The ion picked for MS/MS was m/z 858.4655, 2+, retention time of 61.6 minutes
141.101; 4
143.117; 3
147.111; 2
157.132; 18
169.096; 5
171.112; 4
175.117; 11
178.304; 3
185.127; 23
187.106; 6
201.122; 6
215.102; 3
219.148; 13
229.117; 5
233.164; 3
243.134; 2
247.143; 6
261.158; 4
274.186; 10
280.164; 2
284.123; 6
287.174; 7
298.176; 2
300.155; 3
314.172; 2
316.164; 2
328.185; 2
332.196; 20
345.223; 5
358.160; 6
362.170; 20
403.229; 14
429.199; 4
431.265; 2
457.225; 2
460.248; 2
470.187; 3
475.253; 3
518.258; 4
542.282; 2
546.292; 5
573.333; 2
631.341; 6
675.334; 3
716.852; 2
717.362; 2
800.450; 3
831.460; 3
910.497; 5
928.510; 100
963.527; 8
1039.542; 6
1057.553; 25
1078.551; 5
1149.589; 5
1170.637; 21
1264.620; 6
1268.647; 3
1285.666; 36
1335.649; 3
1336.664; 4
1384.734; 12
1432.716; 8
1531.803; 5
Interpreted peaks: 175.117 [y1], 631.341 [y5], 831.460 [y7], 928.510 [y8], 1057.553 [y9], 1170.637 [y10], 1285.666 [y11], 1384.734 [y12], 1531.803 [y13], 185.127 [b2], 332.196 [b3], 431.265 [b4], 546.292 [b5], 910.497 [y8-H2O], 1039.542 [y9-H2O], 1268.647 [y11-NH3], 157.132 [a2], 187.106 [internal VD-CO], 201.122 [internal TV], 215.102 [internal VD], 219.148 [internal FV-CO], 229.117 [internal DL], 233.164 [internal IF-CO], 243.134 [internal LE], 247.143 [internal FV], 261.158 [internal IF], 280.164 [internal PTV-H2O], 298.176 [internal PTV], 314.172 [internal VVD], 328.185 [internal VDL], 358.160 [internal DLE], 362.170 [internal FVD], 475.253 [internal IFVD]
Match: AIFVDLEPTVVDEIR (0.99)
Modifications: none
Molecular formula: C78H126N18O25
Theoretical neutral mass: 1714.9142 Da
Error: +1.3 ppm
Matched intensity: 74%
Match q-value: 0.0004
Order not fixed by the main ion series: A1-I2, T9-V10, V11-I14
Further peaks fit a co-eluting peptide: GLLPADADYNLLDVAR (2+), giving 171.112 [b2], 345.223 [y3], 460.248 [y4], 573.333 [y5], 963.527 [y8], 1078.551 [y9], 1149.589 [y10], 1264.620 [y11], 1335.649 [y12], 1432.716 [y13]

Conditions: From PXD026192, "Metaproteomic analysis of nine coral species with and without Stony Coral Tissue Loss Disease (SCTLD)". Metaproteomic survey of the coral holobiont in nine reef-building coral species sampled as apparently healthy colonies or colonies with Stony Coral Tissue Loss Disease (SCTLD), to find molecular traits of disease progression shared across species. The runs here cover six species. Experimental condition: organism: Meandrina meandrites; material: coral nubbin (tissue with skeleton). Digestion of the proteins employed trypsin. Instrument of acquisition: Orbitrap Fusion Lumos.